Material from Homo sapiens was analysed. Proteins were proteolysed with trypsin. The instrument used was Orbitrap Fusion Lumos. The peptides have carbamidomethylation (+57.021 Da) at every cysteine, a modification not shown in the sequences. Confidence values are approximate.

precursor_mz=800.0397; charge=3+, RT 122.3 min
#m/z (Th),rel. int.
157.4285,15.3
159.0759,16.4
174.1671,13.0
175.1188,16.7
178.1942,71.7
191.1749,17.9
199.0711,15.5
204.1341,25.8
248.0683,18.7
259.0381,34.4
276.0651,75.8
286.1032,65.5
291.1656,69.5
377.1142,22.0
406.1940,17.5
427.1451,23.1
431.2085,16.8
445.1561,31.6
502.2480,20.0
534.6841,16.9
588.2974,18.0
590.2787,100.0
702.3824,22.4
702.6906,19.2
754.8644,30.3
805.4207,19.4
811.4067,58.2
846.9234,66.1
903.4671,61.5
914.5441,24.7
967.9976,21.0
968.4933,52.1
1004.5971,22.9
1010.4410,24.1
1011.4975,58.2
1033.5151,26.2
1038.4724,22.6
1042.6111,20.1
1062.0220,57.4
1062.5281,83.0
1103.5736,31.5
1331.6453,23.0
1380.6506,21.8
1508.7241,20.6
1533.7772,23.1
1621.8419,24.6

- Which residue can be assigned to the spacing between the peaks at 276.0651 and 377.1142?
  It works out to 101.0491, which fits threonine (T) (residue mass 101.0477).

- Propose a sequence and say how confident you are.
  DCTSELALELIDRYEPSDSGK [99%]

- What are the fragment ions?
  - y2, 204.1341
- a2, 248.0683
- b2, 276.0651
- y3, 291.1656
- b3, 377.1142
- y4, 406.1940
- y6, 590.2787
- y13^2, 754.8644
- y14^2, 811.4067
- y15^2, 846.9234
- y16^2, 903.4671
- y17^2, 967.9976
- y18^2, 1011.4975
- y9, 1038.4724
- y19^2, 1062.0220
- y19^2+i, 1062.5281
- y13, 1508.7241

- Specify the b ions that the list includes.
  b2 and b3.